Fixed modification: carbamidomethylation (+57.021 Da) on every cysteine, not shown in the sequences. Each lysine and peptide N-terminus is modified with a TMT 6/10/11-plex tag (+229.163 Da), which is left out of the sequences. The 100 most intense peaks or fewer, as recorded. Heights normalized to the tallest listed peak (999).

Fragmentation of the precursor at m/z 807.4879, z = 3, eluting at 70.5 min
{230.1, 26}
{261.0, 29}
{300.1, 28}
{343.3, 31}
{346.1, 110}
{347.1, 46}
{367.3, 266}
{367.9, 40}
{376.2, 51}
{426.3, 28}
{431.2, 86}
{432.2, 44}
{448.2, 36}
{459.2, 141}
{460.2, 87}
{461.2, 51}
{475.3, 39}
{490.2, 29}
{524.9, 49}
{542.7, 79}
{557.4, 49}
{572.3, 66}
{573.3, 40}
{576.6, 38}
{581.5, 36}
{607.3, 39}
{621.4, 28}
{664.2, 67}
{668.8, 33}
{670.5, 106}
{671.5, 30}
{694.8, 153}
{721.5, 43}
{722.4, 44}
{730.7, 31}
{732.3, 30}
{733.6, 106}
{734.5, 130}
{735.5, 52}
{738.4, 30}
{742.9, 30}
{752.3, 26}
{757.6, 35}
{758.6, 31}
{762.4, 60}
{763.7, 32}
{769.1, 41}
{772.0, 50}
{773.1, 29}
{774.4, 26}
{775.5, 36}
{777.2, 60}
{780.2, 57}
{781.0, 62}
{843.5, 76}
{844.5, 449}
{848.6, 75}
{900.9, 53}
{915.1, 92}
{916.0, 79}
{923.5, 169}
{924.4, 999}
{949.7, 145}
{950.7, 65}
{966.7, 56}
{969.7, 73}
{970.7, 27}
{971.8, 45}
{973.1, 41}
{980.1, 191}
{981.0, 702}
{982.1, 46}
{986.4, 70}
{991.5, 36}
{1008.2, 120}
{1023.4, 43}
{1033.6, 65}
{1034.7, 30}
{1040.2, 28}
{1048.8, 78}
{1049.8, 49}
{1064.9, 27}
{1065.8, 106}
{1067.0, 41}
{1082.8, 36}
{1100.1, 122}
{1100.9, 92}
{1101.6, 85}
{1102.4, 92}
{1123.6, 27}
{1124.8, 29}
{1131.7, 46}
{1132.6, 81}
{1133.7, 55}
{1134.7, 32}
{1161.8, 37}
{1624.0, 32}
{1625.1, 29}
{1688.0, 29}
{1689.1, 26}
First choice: LM[Oxidation]MLPSDLLLVTDKK (confidence 0.80); LMM[Oxidation]LPSDLLLVTDKK (confidence 0.20)
Precursor neutral mass: 2419.442 Da
Matched peaks (top candidate):
844.5 b13^2 or y11^2
367.3 y2^2
694.8 y8^2
949.7 y4
734.5 b4
733.6 y2
1048.8 y5
848.6 y3
1033.6 b7
950.7 y4 iso1
735.5 b4 iso1
376.2 y1
1049.8 y5 iso1
1023.4 b14^2
1161.8 y6
343.3 b1
1034.7 b7 iso1
1688.0 b13
621.4 b3
1689.1 b13 iso1
752.3 y9^2

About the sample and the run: Source organism: Pelagomonas calceolata. Cell pellets lysed, proteins reduced, alkylated, trypsin digested, C18 desalted, TMT10plex labelled with pooled reference channels, five sets fractionated by high-pH C18 and analysed on an LTQ Orbitrap Velos. The peptides come from proteins digested with trypsin. Fragment spectra were generated by CID and measured on LTQ Orbitrap Velos. Low-resolution MS/MS; allow 0.5 m/z on fragment masses.